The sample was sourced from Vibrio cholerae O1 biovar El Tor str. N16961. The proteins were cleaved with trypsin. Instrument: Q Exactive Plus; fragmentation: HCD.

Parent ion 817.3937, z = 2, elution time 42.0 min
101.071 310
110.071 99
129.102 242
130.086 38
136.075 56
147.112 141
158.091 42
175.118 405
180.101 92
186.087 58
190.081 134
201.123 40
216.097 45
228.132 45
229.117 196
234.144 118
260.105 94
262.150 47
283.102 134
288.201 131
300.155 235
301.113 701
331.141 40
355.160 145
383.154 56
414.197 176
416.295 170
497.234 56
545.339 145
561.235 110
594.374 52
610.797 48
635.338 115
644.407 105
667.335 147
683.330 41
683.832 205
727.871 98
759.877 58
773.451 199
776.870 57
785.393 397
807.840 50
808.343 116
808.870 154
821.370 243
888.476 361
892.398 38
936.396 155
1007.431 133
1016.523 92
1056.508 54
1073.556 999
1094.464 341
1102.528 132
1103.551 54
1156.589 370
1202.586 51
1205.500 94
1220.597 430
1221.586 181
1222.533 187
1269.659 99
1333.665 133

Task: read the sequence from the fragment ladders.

Since the precursor at m/z 817.3937 has charge 2+, its neutral mass is 1632.773 Da.

y-ion series, C-terminus onward, starting at 19.018 (water plus a proton):
y1 175.118: +156.100 = R
y2 288.201: +113.083 = L/I
y3 416.295: +128.094 = K
y4 545.339: +129.044 = E
y5 644.407: +99.068 = V
y6 773.451: +129.044 = E
y7 888.476: +115.025 = D
y8 1016.523: +128.047 = Q
y9 1073.556: +57.033 = G
y10 1220.597: +147.041 = M(+15.99)
y11 1333.665: +113.068 = L/I
Remaining mass between the last y ion and MH+: 300.12 = possibly H + Y, or N + W (order not shown)

b series | from N-terminus | start H+ (1.007):
b(n) 301.113: +300.106 = possibly H + Y, or N + W (order not shown)
b(n) 414.197: +113.084 = L/I
b(n) 561.235: +147.038 = M(+15.99)

Together the steps give [300.106 Da]LM(ox)GQDEVEKLR, with each open stretch written as its mass. L stands for leucine or isoleucine, which have the same mass.

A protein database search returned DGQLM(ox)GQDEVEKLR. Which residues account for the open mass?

- DGQ: calculated 300.107, observed 300.106
Whole peptide: calculated 1632.778 Da, measured 1632.773.

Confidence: very high
Peak identities: 175.118 is y1; 288.201 is y2; 416.295 is y3; 545.339 is y4; 644.407 is y5; 773.451 is y6; 888.476 is y7; 1016.523 is y8; 1073.556 is y9; 1220.597 is y10; 610.797 is y10^2; 1333.665 is y11; 667.335 is y11^2; 759.877 is y13^2; 301.113 is b3; 414.197 is b4; 561.235 is b5; 158.091 is y1-NH3; 1156.589 is y10-CH4SO; 1202.586 is y10-H2O; 635.338 is y11-CH4SO^2; 283.102 is b3-H2O; 497.234 is b5-CH4SO; 785.393 is precursor-CH4SO^2; 808.870 is precursor-NH3^2; 186.087 is int(GQ); 201.123 is int(EV-CO); 229.117 is int(EV); 101.071 is imm. Q